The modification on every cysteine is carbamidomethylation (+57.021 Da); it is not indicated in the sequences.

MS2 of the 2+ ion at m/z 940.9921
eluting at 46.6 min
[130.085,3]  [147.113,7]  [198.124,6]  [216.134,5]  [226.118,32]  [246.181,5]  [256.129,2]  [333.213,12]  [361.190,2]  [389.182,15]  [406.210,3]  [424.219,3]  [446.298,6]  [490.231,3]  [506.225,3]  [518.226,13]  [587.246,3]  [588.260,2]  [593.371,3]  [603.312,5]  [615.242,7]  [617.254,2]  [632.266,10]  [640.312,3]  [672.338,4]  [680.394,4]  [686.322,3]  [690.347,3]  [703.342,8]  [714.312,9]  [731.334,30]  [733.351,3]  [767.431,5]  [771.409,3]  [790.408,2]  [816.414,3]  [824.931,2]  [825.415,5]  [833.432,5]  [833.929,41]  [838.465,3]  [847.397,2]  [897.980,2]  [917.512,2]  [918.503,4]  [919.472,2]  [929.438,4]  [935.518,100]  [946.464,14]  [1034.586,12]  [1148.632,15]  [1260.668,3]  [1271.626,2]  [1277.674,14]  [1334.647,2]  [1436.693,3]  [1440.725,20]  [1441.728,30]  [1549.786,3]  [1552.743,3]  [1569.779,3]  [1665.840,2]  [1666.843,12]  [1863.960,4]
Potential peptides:
1. SKPQYENVPASSFLSVK [firm]
Modified residues: none | Chemical formula: C85H133N21O27 | Calculated mass: 1879.9680 Da | Cleavages seen: 14 of 16 | From protein: Rhamnogalacturonase A/B/Epimerase-like pectate lyase domain-containing protein (SMACR_09511, A0A8S8ZC93) | Position in protein: 570-586 | Protein's organism: Sordaria macrospora | Observed mass: 1879.970 Da
Peaks accounted for:
[130.085,3][y1-NH3]  [147.113,7][y1]  [198.124,6][b2-H2O]  [216.134,5][b2]  [226.118,32][int(PQ)]  [246.181,5][y2]  [256.129,2][int(PAS)]  [333.213,12][y3]  [361.190,2][?]  [389.182,15][int(PQY)]  [406.210,3][?]  [424.219,3][b4-NH3]  [446.298,6][y4]  [490.231,3][int(PASSF)]  [506.225,3][int(YENV)]  [518.226,13][int(PQYE)]  [587.246,3][?]  [588.260,2][?]  [593.371,3][y5]  [603.312,5][int(PASSFL)]  [615.242,7][?]  [617.254,2][?]  [632.266,10][int(PQYEN)]  [640.312,3][?]  [672.338,4][?]  [680.394,4][y6]  [686.322,3][?]  [690.347,3][?]  [703.342,8][?]  [714.312,9][?]  [731.334,30][int(PQYENV)]  [733.351,3][b6]  [767.431,5][y7]  [771.409,3][?]  [790.408,2][?]  [816.414,3][?]  [824.931,2][?]  [825.415,5][?]  [833.432,5][y15++]  [833.929,41][?]  [838.465,3][y8]  [847.397,2][b7]  [897.980,2][?]  [917.512,2][y9-H2O]  [918.503,4][y9-NH3]  [919.472,2][?]  [929.438,4][b8-NH3]  [935.518,100][y9]  [946.464,14][b8]  [1034.586,12][y10]  [1148.632,15][y11]  [1260.668,3][?]  [1271.626,2][?]  [1277.674,14][y12]  [1334.647,2][?]  [1436.693,3][?]  [1440.725,20][y13]  [1441.728,30][y13 13C]  [1549.786,3][?]  [1552.743,3][?]  [1569.779,3][?]  [1665.840,2][y15]  [1666.843,12][?]  [1863.960,4][?]

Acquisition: Organism(s): Sordaria macrospora. Sample conditions: strain: R19027 (wild type); genotype: wild type; genome: PRJNA391581; material: mycelium; time: 7 days; medium: BMM liquid medium; method: trypsin digestion, pH 8. Protease for the digest: trypsin.